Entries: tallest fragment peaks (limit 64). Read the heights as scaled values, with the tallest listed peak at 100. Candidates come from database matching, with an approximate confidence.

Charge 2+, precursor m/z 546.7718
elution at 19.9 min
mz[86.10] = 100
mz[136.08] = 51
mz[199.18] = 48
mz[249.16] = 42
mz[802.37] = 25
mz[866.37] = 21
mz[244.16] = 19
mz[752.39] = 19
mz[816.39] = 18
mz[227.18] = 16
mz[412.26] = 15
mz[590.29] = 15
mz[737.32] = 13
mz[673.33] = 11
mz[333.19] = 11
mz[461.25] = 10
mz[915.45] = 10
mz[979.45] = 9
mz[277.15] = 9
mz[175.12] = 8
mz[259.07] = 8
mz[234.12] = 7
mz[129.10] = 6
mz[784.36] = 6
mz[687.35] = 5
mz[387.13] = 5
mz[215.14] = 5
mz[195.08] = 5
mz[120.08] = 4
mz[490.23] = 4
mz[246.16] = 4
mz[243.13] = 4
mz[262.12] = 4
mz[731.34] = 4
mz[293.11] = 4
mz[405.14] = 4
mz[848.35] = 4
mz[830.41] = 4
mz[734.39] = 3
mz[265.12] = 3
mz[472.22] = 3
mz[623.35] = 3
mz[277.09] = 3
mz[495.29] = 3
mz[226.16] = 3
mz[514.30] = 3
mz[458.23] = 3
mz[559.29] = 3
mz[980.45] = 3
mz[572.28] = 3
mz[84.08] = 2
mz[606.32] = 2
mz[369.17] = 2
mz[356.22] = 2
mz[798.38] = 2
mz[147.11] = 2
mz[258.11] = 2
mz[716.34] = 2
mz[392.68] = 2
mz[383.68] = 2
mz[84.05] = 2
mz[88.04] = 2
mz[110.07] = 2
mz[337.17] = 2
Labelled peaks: 84.05 (immonium E-H2O); 86.10 (immonium L/I); 175.12 (y1); 199.18 (a2); 215.14 (internal LE-CO); 227.18 (b2); 243.13 (internal LE); 246.16 (y2); 258.11 (internal EQ); 259.07 (internal EM(ox)-H2O); 277.09 (internal EM(ox)); 333.19 (y3); 337.17 (y6-CH4SO++); 356.22 (b3); 369.17 (y6++); 387.13 (internal M(ox)EQ-H2O); 405.14 (internal M(ox)EQ); 458.23 (y8-CH4SO++); 461.25 (y4); 490.23 (y8++); 572.28 (y5-H2O); 590.29 (y5); 673.33 (y6-CH4SO); 737.32 (y6); 802.37 (y7-CH4SO); 848.35 (y7-H2O); 866.37 (y7); 915.45 (y8-CH4SO); 979.45 (y8)
Peptide call: LLEM(ox)EQSAR, secure, 99%
PTMs: oxidation on M4 | Elemental formula: C44H77N13O17S | Calculated mass: 1091.5281 Da | Error: +0.9 ppm | Backbone bonds with an ion: 8 of 8 | Precursor neutral mass: 1091.529 Da

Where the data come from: The sample analysed here came from Moorella thermoacetica ATCC 39073. Sample conditions: strain: ATCC 39073; material: spores; treatment: sporulation at 55 °C; medium: meat liver agar; extract: total spore protein extract. Digest: trypsin. The mass spectrometer used was Exactive Plus, with HCD as the fragmentation method.